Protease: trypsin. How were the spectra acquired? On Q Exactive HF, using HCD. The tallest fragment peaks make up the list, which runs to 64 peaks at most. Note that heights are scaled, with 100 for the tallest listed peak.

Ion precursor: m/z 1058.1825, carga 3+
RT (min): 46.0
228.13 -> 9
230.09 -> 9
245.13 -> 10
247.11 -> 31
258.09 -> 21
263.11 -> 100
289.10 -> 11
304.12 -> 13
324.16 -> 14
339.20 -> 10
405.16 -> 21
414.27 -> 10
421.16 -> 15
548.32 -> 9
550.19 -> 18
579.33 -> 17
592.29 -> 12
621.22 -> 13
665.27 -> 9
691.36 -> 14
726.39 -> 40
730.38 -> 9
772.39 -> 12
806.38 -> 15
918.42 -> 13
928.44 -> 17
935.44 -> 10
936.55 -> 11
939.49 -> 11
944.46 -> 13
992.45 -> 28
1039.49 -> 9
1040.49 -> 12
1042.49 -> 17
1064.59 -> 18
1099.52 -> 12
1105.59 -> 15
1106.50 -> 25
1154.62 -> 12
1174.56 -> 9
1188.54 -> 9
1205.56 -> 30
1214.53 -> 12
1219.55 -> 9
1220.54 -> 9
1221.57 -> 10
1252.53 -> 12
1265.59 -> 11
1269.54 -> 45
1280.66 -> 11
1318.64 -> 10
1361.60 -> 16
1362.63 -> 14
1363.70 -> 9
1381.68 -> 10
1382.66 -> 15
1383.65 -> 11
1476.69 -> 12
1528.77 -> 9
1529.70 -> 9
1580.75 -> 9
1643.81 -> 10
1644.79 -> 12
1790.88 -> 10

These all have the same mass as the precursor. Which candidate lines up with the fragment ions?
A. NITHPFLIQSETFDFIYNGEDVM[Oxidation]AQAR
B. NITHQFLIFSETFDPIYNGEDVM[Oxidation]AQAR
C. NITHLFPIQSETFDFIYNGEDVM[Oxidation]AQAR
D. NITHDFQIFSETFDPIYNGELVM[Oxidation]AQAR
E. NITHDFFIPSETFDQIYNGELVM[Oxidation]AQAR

C. Match counts for b and y ions: 15 for A, 9 for B, 17 for C, 4 for D and 3 for E.

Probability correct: 90%
Assignments: b2 (228.13); int. PIQ (339.20); b5 (579.33); y5 (592.29); y6 (691.36); b6 (726.39); y7 (806.38); y9-CH4SO (928.44); y8 (935.44); b8 (936.55); y9 (992.45); y10-CH4SO (1042.49); b9 (1064.59); y10 (1106.50); y11-CH4SO (1205.56); y11-NH3 (1252.53); y11 (1269.54); b11 (1280.66); y12-CH4SO (1318.64); b12-H2O (1363.70); b13 (1528.77); y13 (1529.70); b14 (1643.81); b15 (1790.88)